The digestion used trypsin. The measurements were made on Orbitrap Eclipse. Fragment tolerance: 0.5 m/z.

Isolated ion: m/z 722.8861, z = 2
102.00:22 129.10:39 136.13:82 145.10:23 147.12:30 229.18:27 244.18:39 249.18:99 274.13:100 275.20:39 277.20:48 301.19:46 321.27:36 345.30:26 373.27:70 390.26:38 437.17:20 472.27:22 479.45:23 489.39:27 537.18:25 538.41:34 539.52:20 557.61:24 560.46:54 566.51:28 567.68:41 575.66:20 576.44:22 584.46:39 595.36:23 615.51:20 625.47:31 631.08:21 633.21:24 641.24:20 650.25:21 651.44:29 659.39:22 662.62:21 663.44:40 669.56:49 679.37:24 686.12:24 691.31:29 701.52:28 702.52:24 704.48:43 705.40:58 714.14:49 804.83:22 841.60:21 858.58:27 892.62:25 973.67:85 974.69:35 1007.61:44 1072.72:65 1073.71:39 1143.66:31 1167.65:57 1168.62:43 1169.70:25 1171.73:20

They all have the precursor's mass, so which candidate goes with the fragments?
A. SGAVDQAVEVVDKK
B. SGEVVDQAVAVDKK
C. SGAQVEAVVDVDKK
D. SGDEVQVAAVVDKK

Candidate B: SGEVVDQAVAVDKK.

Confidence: confident
Peaks accounted for: y1 = 147.12, y3 = 390.26, y4 = 489.39, y5 = 560.46, y6 = 659.39, y8 = 858.58, y9 = 973.67, y10 = 1072.72, y10++ = 537.18, y11 = 1171.73, y13++ = 679.37, b2 = 145.10, b3 = 274.13, b4 = 373.27, b5 = 472.27, y1-H2O = 129.10, y8-NH3 = 841.60, a4 = 345.30, p-H2O++ = 714.14, y9 iso1 = 974.69, y10 iso1 = 1073.71